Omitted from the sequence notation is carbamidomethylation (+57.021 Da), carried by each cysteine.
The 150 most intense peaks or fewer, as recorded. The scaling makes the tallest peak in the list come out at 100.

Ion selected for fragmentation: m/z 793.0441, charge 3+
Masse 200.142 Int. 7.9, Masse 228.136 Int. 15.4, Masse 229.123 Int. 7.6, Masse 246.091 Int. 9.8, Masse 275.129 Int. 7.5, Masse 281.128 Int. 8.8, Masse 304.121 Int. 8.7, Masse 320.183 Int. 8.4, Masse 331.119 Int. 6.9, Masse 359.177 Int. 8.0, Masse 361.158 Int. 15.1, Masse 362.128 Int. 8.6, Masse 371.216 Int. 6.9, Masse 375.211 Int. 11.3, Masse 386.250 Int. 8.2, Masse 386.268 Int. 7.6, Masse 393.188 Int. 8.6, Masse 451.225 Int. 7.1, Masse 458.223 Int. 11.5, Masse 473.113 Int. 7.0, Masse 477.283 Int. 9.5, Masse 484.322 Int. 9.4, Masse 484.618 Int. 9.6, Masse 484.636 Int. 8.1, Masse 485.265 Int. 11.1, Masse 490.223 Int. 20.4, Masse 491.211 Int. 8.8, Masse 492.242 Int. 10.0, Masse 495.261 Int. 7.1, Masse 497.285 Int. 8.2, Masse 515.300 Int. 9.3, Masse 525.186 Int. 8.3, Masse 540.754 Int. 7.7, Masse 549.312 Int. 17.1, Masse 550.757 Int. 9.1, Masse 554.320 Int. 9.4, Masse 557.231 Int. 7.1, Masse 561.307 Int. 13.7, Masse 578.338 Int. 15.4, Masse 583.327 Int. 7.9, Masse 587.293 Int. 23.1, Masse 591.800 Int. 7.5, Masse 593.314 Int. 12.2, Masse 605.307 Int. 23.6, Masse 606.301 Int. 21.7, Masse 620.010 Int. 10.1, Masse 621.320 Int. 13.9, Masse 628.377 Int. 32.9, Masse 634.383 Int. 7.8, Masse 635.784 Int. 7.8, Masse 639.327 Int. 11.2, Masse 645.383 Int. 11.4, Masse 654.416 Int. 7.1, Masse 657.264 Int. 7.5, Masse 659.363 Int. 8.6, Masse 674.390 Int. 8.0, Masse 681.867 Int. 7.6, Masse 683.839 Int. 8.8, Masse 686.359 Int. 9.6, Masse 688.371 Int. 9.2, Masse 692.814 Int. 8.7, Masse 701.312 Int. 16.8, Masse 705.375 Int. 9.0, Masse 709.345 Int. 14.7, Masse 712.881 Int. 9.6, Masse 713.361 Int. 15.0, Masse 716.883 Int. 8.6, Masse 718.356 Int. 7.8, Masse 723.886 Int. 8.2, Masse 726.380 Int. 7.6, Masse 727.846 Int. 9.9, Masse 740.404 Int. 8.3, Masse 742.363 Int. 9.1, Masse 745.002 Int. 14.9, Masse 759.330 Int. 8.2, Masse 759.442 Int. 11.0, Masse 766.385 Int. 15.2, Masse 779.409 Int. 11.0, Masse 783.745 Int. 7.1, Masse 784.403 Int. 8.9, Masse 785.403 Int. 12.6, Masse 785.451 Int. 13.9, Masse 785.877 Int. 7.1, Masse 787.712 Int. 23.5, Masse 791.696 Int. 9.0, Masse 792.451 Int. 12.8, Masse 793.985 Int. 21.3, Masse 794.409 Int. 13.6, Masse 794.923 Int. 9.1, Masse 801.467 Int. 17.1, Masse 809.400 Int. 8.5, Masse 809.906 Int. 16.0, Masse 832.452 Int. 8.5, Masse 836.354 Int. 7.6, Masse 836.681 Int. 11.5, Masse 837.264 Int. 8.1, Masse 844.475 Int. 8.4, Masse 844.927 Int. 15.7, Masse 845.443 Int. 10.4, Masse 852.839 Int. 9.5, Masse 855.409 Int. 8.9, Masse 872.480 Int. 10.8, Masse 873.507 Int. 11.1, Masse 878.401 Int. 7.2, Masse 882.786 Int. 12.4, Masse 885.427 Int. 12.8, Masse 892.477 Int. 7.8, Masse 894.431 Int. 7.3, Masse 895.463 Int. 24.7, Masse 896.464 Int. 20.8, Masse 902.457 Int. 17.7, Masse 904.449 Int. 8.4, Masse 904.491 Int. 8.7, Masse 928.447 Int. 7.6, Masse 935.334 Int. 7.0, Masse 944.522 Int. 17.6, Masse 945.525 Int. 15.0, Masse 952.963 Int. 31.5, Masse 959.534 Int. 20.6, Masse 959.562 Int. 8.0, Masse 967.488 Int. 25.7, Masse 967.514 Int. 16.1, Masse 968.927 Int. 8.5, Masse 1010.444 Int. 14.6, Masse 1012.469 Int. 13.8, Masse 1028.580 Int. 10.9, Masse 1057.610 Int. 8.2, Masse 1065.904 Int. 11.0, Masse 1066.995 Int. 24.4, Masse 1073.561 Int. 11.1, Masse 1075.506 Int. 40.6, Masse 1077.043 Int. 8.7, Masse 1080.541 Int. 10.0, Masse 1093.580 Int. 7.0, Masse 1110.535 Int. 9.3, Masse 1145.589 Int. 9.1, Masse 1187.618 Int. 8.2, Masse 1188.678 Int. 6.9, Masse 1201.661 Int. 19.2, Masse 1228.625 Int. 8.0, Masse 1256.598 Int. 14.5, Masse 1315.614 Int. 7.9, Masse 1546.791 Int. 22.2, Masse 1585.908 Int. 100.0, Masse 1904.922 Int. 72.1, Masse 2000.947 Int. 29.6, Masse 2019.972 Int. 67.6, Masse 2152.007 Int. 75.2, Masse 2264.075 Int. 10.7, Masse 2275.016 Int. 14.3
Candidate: LNMNTDAADMLNEAAQLEEKR (probable, 90%)
Theoretical neutral mass: 2376.1050 Da
Intensity explained: 17%
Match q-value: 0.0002
Precursor neutral mass: 2376.110 Da
Stretches of unproven order: T5-D6, A8-L11, A14-Q16, E18-R21
Labelled peaks: a2+ at 200.142; b2+ at 228.136; b3+ at 359.177; y4+ at 561.307; y5+ at 674.390; y14++ at 809.400; y14++ 13C at 809.906; y15++ at 844.927; y8+ at 944.522; y8+ 13C at 945.525; y17++ at 952.963; y19-NH3++ at 1066.995; y9+ at 1073.561; y19++ at 1075.506; y10+ at 1187.618; y17+ at 1904.922; y18-H2O+ at 2000.947; y20+ at 2264.075

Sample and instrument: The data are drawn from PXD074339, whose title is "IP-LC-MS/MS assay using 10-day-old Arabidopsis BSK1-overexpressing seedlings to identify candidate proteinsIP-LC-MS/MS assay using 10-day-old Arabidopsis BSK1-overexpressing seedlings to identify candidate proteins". Sample: Arabidopsis thaliana. Sample conditions: material: seedlings; time: 10 days; extract: anti-GFP immunoprecipitation. The peptides come from proteins digested with trypsin. Data were collected with CID fragmentation on timsTOF Pro.